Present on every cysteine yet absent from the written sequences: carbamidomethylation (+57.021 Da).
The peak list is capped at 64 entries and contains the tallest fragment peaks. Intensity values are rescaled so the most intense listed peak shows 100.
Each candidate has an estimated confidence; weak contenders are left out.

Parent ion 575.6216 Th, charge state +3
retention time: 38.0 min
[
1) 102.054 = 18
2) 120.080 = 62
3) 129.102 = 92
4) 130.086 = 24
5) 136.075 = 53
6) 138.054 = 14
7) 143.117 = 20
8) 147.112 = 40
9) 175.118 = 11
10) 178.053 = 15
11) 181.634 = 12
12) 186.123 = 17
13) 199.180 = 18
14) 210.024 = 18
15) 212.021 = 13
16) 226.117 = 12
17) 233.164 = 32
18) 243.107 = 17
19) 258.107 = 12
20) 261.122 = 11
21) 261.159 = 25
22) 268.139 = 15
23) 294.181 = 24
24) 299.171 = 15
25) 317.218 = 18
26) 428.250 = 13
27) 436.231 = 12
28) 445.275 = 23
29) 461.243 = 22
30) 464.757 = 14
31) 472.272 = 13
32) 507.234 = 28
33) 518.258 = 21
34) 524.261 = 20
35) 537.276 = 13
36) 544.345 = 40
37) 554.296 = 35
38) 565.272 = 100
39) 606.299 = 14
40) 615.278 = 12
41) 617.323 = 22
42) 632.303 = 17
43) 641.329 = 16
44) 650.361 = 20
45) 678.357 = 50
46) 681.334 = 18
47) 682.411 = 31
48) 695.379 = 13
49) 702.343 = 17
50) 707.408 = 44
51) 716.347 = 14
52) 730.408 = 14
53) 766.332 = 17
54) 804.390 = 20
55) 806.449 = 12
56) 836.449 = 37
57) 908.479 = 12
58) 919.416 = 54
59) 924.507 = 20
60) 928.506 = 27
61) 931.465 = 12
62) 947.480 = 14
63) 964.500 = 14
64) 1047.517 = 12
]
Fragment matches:
  147.112 y1
  317.218 y3
  445.275 y4
  544.345 y5
  707.408 y6
  836.449 y7
  964.500 y8
  261.159 b2
  632.303 b5
  129.102 y1-H2O
  130.086 y1-NH3
  428.250 y4-NH3
  947.480 y8-NH3
  615.278 b5-NH3
  233.164 a2
  299.171 internal VQA
  102.054 Imm-E
  120.080 Imm-F
  136.075 Imm-Y
First choice: FLENQEQEYVQAVK (99%)
Elemental formula: C77H117N19O26
Intensity explained: 39%
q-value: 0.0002
From protein: Annexin A1 (Anxa1, P10107)
Protein positions: 13-26
Protein's organism: Mus musculus
Stretches of unproven order: F1-L2, E3-Q5, A12-V13

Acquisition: Organism: Mus musculus. Experimental condition: material: keratinocytes; genotype: Cre-inducible TurboID-MAP3K1 transgenic. Protease for the digest: trypsin. These are HCD spectra acquired on Orbitrap Eclipse.